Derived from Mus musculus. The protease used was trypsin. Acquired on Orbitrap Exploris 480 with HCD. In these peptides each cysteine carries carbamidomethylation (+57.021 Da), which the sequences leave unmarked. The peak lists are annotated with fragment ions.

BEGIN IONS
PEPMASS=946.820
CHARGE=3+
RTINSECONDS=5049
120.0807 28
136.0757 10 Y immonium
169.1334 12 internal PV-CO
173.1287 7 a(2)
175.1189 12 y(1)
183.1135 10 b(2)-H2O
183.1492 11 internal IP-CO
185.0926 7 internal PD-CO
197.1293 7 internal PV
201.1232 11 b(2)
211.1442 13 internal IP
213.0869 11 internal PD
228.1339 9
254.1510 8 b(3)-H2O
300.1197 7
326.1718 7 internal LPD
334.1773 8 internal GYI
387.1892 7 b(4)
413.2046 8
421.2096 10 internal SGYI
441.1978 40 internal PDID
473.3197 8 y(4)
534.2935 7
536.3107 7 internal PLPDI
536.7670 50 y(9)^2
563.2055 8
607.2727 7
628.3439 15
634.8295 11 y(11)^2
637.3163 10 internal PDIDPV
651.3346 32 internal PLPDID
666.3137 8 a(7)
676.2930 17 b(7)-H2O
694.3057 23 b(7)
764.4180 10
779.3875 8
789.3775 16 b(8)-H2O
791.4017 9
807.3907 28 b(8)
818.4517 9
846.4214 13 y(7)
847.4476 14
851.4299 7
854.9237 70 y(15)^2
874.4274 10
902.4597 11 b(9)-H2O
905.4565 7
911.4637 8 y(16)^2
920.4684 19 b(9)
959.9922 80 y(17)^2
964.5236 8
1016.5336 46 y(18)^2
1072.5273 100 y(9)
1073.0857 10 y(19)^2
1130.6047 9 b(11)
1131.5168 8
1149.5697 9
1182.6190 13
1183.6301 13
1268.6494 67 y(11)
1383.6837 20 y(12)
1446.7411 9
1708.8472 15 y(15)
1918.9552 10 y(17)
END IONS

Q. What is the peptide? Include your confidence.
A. LSADSGYIIPLPDIDPVPEEEDLGKR
Confidence: secure, 99%
Also possible: -

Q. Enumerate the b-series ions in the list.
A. b2, b4, b7, b8, b9 and b11.